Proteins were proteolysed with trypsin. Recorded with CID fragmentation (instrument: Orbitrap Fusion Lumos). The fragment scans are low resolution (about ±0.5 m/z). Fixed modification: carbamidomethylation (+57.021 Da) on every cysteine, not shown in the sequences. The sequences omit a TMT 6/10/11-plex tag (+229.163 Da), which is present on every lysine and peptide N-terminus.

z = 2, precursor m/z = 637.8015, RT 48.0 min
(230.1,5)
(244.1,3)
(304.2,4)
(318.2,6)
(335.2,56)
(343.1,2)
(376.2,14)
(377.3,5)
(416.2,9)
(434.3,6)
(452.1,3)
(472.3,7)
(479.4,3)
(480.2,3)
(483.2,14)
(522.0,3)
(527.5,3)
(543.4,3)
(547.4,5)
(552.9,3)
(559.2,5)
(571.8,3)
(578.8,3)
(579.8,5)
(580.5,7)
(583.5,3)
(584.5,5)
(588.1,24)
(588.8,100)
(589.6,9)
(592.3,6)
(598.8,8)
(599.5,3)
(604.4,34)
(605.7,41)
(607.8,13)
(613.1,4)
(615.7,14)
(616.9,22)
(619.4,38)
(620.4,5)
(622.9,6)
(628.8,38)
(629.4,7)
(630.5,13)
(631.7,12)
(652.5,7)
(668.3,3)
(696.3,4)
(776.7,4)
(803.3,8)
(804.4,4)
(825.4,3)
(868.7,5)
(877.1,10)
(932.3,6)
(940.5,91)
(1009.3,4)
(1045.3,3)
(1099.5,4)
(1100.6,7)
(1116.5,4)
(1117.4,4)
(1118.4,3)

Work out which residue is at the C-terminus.
Arginine, symbol R.

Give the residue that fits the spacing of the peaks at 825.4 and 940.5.
Between the peaks lies a gap of 115.1, matching aspartate (D), for which the residue mass is 115.0.

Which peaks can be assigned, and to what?
335.2  y2 +CR
803.3  y6
932.3  y7 +E
472.3  b2 +IE
696.3  b4 +SH
825.4  b5 +E
940.5  b6 +D
1100.6  b7 +C
318.2  y2-NH3
628.8  p-H2O²⁺
804.4  y6 13C

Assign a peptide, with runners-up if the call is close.
IESHEDCR (confidence 0.98)

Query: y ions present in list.
y2, y6 and y7.

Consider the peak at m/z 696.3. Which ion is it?
The annotation at m/z 696.3 is b4, which stands for the first 4 residues (IESH), charge 1+.

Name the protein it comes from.
Rho guanine nucleotide exchange factor 26 (Arhgef26, D4A1D2), residues 558 to 565 (shared; other genes: 1).

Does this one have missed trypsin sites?
Count: 0.